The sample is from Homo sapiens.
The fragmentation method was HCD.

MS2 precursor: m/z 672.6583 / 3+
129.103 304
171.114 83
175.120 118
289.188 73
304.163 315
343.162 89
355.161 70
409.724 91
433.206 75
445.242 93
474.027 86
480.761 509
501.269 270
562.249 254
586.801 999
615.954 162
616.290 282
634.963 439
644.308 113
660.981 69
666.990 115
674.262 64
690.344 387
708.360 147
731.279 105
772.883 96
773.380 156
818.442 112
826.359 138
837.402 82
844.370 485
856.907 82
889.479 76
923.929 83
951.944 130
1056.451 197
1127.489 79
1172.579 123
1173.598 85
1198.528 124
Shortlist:
#1 LGGDEEKDPDAAKKEEER, 0.99
PTMs: none
Elemental formula: C82H134N24O35
Mass error: +4.3 ppm
Source protein: Complexin-1 (CPLX1, O14810)
Protein positions: 20-37
Organism: Homo sapiens
Neutral mass: 2014.953 Da
Order not fixed by the main ion series: G3-D4, P9-D10
Explained peaks:
171.11 b2
175.12 y1
304.16 y2
343.16 b4
355.16 internal PDAA
409.72 y6^2+
433.21 y3
445.24 y7^2+
480.76 y8^2+
562.25 y4
586.80 y10^2+
615.95 y16^3+
616.29 y16^3+ M+1
634.96 y17^3+
644.31 y11^2+
690.34 y5
708.36 y12^2+
772.88 y13^2+
773.38 y13^2+ M+1
818.44 y6
826.36 b8-H2O
837.40 y14^2+
844.37 b8
856.91 b16^2+
889.48 y7
951.94 y17^2+
1056.45 b10
1127.49 b11
1198.53 b12